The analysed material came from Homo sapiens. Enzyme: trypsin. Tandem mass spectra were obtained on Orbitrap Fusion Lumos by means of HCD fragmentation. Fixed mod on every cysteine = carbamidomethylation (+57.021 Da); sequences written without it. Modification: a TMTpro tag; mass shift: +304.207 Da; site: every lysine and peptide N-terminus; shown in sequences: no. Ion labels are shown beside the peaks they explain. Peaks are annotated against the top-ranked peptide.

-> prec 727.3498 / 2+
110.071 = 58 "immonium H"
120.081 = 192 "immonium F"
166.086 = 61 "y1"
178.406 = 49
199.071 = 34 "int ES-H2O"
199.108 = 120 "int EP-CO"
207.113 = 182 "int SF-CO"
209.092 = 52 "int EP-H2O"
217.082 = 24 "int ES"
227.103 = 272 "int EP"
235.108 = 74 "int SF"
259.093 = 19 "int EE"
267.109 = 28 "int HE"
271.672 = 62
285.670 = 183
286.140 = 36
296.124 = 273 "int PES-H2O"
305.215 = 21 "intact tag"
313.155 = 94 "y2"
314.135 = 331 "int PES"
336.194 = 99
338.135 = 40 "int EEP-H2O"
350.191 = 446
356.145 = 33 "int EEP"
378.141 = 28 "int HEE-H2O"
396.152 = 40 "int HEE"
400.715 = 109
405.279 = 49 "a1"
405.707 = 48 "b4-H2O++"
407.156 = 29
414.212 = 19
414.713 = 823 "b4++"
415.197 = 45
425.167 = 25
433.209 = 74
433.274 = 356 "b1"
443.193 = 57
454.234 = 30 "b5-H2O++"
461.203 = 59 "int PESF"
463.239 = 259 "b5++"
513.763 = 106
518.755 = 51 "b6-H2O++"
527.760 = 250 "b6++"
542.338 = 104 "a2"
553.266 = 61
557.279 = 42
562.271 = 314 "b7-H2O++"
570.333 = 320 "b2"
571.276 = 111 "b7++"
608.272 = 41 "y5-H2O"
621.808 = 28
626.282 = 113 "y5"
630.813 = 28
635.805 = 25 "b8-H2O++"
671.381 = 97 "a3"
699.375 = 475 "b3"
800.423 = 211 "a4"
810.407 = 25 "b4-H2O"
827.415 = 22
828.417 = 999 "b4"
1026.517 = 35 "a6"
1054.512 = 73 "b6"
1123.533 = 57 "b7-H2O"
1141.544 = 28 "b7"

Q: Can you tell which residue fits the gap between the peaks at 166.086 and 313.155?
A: Measured gap 147.069 versus residue mass 147.068: a match to phenylalanine (F).

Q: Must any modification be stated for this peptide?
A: No, none.

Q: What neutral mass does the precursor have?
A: The value is 1452.685 Da, the product of (m/z − 1.00728) and 2.

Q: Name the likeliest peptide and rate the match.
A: QHEEPESFF [99%]